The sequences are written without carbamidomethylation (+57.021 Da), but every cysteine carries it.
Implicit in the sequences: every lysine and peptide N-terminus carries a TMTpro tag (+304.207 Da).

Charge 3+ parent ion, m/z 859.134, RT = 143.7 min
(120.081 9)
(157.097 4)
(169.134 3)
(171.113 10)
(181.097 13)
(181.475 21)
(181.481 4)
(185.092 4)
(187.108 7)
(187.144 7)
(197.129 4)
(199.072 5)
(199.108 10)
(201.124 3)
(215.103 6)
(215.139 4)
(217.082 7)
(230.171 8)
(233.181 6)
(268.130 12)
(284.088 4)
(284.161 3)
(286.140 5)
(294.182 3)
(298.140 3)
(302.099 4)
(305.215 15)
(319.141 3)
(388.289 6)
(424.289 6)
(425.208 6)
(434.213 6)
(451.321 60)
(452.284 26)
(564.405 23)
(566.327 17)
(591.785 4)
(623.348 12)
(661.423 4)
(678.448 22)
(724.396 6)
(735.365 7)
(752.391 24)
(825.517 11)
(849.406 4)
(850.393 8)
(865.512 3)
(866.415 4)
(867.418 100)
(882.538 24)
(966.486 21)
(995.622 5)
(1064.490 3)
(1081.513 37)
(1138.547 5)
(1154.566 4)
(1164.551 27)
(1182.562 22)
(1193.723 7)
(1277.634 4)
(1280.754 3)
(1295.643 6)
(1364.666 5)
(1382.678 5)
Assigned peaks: 451.321 y(1), 564.405 y(2), 678.448 y(3), 825.517 y(4), 882.538 y(5), 995.622 y(6), 1193.723 y(8), 1280.754 y(9), 452.284 b(1), 566.327 b(2), 623.348 b(3), 752.391 b(4), 867.418 b(5), 966.486 b(6), 1081.513 b(7), 1182.562 b(8), 1295.643 b(9), 1382.678 b(10), 661.423 y(3)-NH3, 865.512 y(5)-NH3, 735.365 b(4)-NH3, 849.406 b(5)-H2O, 850.393 b(5)-NH3, 1064.490 b(7)-NH3, 1164.551 b(8)-H2O, 1277.634 b(9)-H2O, 1364.666 b(10)-H2O, 424.289 a(1), 724.396 a(4), 1154.566 a(8), 157.097 int SP-CO, 171.113 int LG, 181.097 int PT-H2O, 185.092 int SP, 187.108 int DV-CO, 187.144 int TI-CO, 197.129 int TI-H2O, 199.072 int DT-H2O, 199.108 int PT, 201.124 int IS, 215.103 int DV, 215.139 int TI, 217.082 int DT, 268.130 int SPT-H2O, 284.088 int GED-H2O, 286.140 int SPT, 302.099 int GED, 319.141 int GFN, 120.081 imm. F, 305.215 whole tag
Proposed peptide: FNGEDVDTISPTLGFNIK (very strong)
PTMs: only the fixed ones; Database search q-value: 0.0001; Source protein: ADP-ribosylation factor-like protein 2 (Arl2, Q9D0J4); Location: 36-53; Observed mass: 2574.380 Da; Order not shown by the fragments: P11-T12

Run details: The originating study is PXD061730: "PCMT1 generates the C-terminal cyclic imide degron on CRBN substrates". Organisms in this study: Homo sapiens and Mus musculus. Conditions of this sample: run type: fraction series; material: hippocampus; tmt channels: wild type and Crbn knockout mice (4 each); fraction: 14. The protein sample was treated with trypsin for digestion. The fragmentation method was HCD, and the measurements were made on Orbitrap Eclipse.